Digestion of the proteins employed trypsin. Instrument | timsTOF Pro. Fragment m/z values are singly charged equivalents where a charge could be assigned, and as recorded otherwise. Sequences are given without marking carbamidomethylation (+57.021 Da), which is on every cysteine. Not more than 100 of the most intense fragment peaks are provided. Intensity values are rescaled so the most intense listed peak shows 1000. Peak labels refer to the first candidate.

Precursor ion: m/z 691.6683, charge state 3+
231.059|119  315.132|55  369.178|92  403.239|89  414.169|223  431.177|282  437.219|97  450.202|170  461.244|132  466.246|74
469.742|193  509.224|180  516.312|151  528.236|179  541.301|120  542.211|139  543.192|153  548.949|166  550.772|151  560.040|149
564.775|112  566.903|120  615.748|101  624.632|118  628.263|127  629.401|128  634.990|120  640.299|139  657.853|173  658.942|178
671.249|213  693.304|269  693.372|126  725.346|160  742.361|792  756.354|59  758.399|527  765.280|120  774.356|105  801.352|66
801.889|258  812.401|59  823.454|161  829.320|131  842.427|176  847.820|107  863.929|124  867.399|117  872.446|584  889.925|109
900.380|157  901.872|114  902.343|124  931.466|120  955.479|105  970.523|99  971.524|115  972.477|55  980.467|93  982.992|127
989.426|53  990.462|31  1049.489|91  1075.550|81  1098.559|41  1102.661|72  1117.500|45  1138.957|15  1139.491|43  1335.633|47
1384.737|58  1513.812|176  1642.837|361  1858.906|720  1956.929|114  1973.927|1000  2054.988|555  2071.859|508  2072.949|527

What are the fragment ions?
b4	431.177
y5	516.312
y10-NH3²⁺	541.301
b5-H2O	542.211
y6	629.401
b6-H2O	671.249
b8-H2O	829.320
y16-NH3²⁺	863.929
y16²⁺	872.446
y9	970.523
y9 13C	971.524
y13	1384.737
y14	1513.812
y15	1642.837
y17	1858.906
y18-NH3	1956.929
y18	1973.927

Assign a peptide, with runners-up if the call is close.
{"VDDTEEASQKPEDILAQGK": "very high, 99%"}

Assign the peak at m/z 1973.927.
m/z 1973.927 is identified as y18, representing the last 18 residues (DDTEEASQKPEDILAQGK), charge 1+.

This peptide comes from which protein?
Cilia- and flagella-associated protein 251 (Cfap251, E9Q743), residues 335 to 353.

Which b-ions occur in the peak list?
b4.